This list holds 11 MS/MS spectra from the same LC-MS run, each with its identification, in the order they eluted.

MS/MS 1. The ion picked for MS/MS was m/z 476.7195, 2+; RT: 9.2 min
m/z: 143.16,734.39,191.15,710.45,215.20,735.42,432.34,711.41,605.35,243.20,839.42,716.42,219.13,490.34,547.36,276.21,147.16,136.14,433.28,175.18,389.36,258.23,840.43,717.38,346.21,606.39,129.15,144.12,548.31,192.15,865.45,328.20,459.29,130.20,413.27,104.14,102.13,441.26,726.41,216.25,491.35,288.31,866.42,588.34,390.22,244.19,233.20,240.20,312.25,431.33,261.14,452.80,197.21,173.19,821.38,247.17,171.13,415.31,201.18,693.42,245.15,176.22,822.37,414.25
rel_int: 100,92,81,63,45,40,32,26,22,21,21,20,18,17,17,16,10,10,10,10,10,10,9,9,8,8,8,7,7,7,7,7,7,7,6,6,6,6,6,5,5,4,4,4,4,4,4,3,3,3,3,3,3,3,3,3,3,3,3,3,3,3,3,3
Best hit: SMEDTLEK (99%)
Chemical formula: C38H65N9O17S | Precursor mass error: +2.7 ppm | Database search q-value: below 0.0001 | Residues the ladder does not order: none
Fragment ions: y1 (147.16), y2 (276.21), y3 (389.36), y4 (490.34), y5 (605.35), y6 (734.39), y7 (865.45), b2 (219.13), y1-H2O (129.15), y2-H2O (258.23), y5-NH3 (588.34), y6-H2O (716.42), b2-H2O (201.18), a2 (191.15), imm. M (104.14), y4+i (491.35), y5+i (606.39), y6+i (735.42), y7+i (866.42)

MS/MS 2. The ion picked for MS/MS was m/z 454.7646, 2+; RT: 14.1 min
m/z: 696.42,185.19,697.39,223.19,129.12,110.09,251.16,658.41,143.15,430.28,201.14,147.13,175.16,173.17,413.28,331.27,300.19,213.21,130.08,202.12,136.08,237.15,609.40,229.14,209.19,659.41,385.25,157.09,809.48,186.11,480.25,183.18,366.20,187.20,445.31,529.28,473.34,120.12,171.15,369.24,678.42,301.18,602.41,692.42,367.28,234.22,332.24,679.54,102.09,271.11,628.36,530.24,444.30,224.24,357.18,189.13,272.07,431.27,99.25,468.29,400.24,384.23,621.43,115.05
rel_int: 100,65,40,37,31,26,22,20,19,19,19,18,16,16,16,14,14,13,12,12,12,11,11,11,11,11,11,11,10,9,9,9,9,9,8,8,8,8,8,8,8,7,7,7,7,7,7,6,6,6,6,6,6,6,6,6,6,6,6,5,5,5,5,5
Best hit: VISSTFVR (99%)
Chemical formula: C41H69N11O12 | Precursor mass error: +2.1 ppm | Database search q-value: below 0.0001 | Residues the ladder does not order: S4-V7
Fragment ions: y1 (175.16), y5 (609.40), y6 (696.42), y7 (809.48), b2 (213.21), b3 (300.19), y1-H2O (157.09), y6-H2O (678.42), b4-H2O (369.24), a2 (185.19), imm. F (120.12), y6+i (697.39)

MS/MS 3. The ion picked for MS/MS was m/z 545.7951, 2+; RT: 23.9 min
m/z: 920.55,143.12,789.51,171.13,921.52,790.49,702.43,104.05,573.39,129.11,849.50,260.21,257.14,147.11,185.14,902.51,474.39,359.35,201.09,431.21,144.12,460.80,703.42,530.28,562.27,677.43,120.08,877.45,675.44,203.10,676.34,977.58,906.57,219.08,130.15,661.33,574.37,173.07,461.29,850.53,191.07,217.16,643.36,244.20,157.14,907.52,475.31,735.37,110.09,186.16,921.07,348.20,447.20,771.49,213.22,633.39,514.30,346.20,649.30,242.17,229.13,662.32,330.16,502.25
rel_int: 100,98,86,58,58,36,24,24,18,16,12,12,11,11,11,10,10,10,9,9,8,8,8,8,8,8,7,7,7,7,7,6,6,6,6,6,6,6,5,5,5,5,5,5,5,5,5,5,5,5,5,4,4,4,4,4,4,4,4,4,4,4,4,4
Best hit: AVMSEVDVLK (99%)
Chemical formula: C47H83N11O16S | Precursor mass error: +1.5 ppm | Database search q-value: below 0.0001 | Residues the ladder does not order: A1-V2
Fragment ions: y1 (147.11), y2 (260.21), y3 (359.35), y4 (474.39), y5 (573.39), y6 (702.43), y7 (789.51), y8 (920.55), y8²⁺ (460.80), b2 (171.13), y1-H2O (129.11), y2-H2O (242.17), y7-H2O (771.49), y8-H2O (902.51), a2 (143.12), imm. M (104.05), y5+i (574.37), y6+i (703.42), y7+i (790.49)

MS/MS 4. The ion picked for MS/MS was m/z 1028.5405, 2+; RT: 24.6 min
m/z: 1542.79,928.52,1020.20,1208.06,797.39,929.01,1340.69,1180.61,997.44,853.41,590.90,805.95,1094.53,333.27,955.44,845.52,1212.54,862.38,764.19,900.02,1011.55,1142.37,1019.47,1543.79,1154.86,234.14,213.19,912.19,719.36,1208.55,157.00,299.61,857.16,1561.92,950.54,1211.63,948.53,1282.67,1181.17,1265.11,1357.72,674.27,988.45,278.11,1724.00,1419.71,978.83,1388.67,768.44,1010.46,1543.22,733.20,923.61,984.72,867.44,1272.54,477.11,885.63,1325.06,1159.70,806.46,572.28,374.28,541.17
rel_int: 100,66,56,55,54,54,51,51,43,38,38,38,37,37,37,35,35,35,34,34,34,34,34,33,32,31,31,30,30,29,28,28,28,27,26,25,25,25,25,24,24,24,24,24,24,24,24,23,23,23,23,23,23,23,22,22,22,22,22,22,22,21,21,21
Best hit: AEGPGSTVGRPSDALQSIVSK (99%)
Chemical formula: C86H146N26O32 | Precursor mass error: +3.3 ppm | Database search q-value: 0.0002 | Residues the ladder does not order: A1-E2, P4-V8, G9-D13, L15-S17
Fragment ions: y2 (234.14), y3 (333.27), y8 (845.52), y13 (1357.72), y18²⁺ (900.02), y19²⁺ (928.52), b13 (1211.63), b14 (1282.67), b17²⁺ (805.95), b18 (1724.00), b20²⁺ (955.44), a7 (572.28), b19²⁺ or b10 (912.19), precursor-H2O²⁺ (1019.47)

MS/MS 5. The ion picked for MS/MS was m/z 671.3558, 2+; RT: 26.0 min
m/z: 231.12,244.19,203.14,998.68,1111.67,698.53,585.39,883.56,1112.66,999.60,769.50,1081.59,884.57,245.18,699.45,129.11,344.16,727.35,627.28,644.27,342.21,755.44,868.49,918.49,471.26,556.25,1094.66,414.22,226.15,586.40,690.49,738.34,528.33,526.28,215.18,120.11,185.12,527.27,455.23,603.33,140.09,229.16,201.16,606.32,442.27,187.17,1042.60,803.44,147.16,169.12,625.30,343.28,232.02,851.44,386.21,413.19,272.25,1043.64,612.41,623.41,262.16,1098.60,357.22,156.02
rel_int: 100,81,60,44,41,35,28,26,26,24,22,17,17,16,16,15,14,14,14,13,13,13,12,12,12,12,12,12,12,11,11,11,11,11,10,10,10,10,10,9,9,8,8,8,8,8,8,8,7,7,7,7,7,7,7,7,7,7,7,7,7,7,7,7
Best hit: TELDNAINNIPK (99%)
Chemical formula: C57H96N16O21 | Precursor mass error: +2.6 ppm | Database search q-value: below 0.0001 | Residues the ladder does not order: T1-E2
Fragment ions: y1 (147.16), y2 (244.19), y3 (357.22), y4 (471.26), y5 (585.39), y6 (698.53), y7 (769.50), y8 (883.56), y9 (998.68), y10 (1111.67), b2 (231.12), b3 (344.16), b6 (644.27), b10 (1098.60), y1-H2O (129.11), y2-H2O (226.15), y10-NH3 (1094.66), b5-NH3 (556.25), b6-NH3 (627.28), b10-NH3 (1081.59), a2 (203.14), y5+i (586.40), y6+i (699.45), y8+i (884.57), y9+i (999.60), y10+i (1112.66)

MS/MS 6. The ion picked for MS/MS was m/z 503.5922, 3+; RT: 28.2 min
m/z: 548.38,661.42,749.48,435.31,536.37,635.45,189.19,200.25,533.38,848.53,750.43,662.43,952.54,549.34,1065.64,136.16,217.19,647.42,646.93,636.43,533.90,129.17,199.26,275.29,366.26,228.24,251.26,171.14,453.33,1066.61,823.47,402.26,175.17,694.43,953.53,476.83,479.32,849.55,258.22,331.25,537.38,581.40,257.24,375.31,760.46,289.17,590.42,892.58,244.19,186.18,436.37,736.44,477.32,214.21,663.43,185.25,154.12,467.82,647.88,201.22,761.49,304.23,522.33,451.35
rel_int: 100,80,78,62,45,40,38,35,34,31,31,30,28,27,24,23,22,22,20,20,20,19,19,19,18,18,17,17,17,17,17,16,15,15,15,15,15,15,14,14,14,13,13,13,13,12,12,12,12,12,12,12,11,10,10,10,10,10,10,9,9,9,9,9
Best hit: SENIIEELKYDR (99%)
Chemical formula: C65H105N17O24 | Precursor mass error: +1.9 ppm | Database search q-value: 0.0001 | Residues the ladder does not order: S1-E2, Y10-D11
Fragment ions: y1 (175.17), y3 (453.33), y4 (581.40), y5 (694.43), y6 (823.47), y7 (952.54), y7²⁺ (476.83), y8 (1065.64), y8²⁺ (533.38), y10²⁺ (646.93), b2 (217.19), b3 (331.25), y3-H2O (435.31), a2 (189.19), imm. Y (136.16), y3-H2O+i (436.37), y7+i (953.53), y8+i (1066.61)

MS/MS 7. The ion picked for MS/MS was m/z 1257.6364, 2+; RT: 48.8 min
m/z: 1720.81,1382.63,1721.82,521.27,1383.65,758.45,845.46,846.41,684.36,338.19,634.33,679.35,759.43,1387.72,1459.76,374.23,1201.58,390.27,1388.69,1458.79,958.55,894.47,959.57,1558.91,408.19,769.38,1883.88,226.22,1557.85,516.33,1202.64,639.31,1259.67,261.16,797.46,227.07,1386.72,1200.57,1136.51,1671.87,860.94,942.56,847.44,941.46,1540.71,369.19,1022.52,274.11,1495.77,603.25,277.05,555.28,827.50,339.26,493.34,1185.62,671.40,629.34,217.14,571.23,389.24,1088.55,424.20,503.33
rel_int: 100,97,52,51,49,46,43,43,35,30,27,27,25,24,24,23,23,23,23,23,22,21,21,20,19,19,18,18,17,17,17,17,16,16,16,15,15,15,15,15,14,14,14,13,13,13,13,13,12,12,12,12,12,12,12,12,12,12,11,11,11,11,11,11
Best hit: EISGEISEIVASVNQLSPEEQQK (90%)
Chemical formula: C106H176N28O42 | Precursor mass error: +3.4 ppm | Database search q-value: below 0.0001 | Residues the ladder does not order: E1-E5, S7-A11, S12-V13, N14-S17, P18-K23
Fragment ions: y6 (758.45), y10 (1200.57), y12 (1386.72), b5 (516.33), b6 (629.34), b4-H2O (369.19), b8-H2O or y7-H2O (827.50), y7 or b8 (845.46), y8-NH3 or b9-NH3 (941.46), y8 or b9 (958.55), y6+i (759.43)

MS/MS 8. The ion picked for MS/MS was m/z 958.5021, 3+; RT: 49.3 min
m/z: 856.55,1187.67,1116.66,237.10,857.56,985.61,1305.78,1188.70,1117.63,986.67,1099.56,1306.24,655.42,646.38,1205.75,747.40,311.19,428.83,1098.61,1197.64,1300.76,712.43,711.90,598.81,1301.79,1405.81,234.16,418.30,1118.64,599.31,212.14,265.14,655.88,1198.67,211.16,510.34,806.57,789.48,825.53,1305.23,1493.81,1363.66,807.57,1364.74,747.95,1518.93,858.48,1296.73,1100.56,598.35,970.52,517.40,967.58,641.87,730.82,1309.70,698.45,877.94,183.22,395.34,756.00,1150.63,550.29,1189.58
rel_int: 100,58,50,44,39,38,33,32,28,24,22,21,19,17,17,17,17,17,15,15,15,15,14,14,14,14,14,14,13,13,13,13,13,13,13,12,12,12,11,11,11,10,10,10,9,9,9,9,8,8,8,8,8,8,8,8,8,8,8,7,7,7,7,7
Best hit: TYPNVSSLKEDEPLLAMEPIEVAISK (99%)
Chemical formula: C128H209N29O43S | Precursor mass error: +2.3 ppm | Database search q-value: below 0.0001 | Residues the ladder does not order: T1-Y2, P3-E10, D11-E12, P19-I20, A23-I24, S25-K26
Fragment ions: y2 (234.16), y4 (418.30), y5 (517.40), y6 (646.38), y8 (856.55), y8²⁺ (428.83), y9 (985.61), y10 (1116.66), y11 (1187.67), y12 (1300.76), y14²⁺ (756.00), y16²⁺ (877.94), y24²⁺ (1305.23), b2 (265.14), b12 (1363.66), b13²⁺ (730.82), y9-H2O (967.58), y10-H2O (1098.61), y10-NH3 (1099.56), y12-H2O²⁺ (641.87), y13-H2O²⁺ (698.45), a2 (237.10), y8+i (857.56), y9+i (986.67), y10-NH3+i (1100.56), y10+i (1117.63), y11+i (1188.70), y12+i (1301.79), b12+i (1364.74)

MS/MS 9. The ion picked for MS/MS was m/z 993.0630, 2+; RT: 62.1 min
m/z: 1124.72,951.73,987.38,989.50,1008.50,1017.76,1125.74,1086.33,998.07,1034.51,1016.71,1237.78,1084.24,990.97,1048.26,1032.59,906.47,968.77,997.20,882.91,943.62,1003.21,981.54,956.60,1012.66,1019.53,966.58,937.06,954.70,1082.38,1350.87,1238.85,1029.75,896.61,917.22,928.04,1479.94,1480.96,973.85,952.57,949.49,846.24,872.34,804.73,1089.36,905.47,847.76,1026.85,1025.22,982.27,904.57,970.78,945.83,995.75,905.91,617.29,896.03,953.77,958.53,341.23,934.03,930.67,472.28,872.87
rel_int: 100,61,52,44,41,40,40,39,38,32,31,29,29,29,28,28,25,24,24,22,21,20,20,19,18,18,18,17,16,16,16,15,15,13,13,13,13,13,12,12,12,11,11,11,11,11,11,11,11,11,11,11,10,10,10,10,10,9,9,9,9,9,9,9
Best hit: FESAAEIIPIMSLVVIPR (90%)
Chemical formula: C92H153N21O25S | Precursor mass error: +2.4 ppm | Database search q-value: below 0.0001 | Residues the ladder does not order: F1-A5, I10-R18
Fragment ions: y10 (1124.72), y11 (1237.78), y12 (1350.87), y13 (1479.94), b9 (958.53), y8-H2O (896.61), b6-H2O (617.29), y10+i (1125.74), y11+i (1238.85), y13+i (1480.96)

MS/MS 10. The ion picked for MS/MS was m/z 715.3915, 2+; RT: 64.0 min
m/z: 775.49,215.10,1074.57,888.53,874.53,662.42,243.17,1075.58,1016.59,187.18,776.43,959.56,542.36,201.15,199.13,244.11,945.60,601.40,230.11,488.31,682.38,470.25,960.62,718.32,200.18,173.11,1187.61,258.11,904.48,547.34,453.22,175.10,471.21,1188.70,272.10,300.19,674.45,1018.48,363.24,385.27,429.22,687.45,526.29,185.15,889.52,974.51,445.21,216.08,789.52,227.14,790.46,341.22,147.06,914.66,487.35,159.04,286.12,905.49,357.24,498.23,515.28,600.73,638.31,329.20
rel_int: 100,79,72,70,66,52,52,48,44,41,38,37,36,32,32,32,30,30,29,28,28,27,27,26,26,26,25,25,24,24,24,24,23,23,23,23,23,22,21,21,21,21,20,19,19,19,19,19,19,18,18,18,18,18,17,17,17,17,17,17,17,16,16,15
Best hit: ELIDAILDALGMR (99%)
Chemical formula: C62H108N16O20S | Precursor mass error: +2.7 ppm | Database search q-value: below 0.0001 | Residues the ladder does not order: E1-L2, A9-L10, G11-M12
Fragment ions: y1 (175.10), y3 (363.24), y5 (547.34), y6 (662.42), y7 (775.49), y8 (888.53), y9 (959.56), y10 (1074.57), y11 (1187.61), b2 (243.17), b5 (542.36), b4-H2O (453.22), a2 (215.10), y7+i (776.43), y8+i (889.52), y9+i (960.62), y10+i (1075.58), y11+i (1188.70)

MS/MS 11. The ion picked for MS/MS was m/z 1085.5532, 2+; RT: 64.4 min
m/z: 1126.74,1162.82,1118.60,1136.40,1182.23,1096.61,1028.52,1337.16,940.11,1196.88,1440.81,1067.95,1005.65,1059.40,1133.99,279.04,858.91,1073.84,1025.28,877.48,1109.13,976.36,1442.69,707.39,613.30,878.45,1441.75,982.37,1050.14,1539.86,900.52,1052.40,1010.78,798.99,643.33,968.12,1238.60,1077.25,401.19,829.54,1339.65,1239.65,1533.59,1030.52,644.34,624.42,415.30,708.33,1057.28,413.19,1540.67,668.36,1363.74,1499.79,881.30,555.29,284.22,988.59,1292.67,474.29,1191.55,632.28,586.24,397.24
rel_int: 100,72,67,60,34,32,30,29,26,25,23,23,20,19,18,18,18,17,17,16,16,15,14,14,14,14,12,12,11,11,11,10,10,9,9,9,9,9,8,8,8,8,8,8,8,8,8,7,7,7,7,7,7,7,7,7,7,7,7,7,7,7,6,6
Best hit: VAVETMVTTDFVAVSGEVTSK (90%)
Chemical formula: C94H156N22O34S | Precursor mass error: +2.0 ppm | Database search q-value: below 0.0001 | Residues the ladder does not order: V1-M6, D10-F11, A13-V14, S15-K21
Fragment ions: y7 (707.39), y9 (877.48), y10 (976.36), y12 (1238.60), y13 (1339.65), y14 (1440.81), y15 (1539.86), b6-H2O (613.30), b10-NH3 (1030.52), y7+i (708.33), y12+i (1239.65), y14+i (1441.75), y15+i (1540.67)

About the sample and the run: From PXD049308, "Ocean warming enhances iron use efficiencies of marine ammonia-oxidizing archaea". Origin (species): Nitrosopumilus maritimus SCM1. Conditions of this sample: strain: SCM1; material: whole cells; medium: trace metal clean medium with 1 mM ammonia. Proteins were subjected to digestion with trypsin. Mass spectrometer: Orbitrap Fusion. Low-resolution MS/MS; allow 0.5 m/z on fragment masses.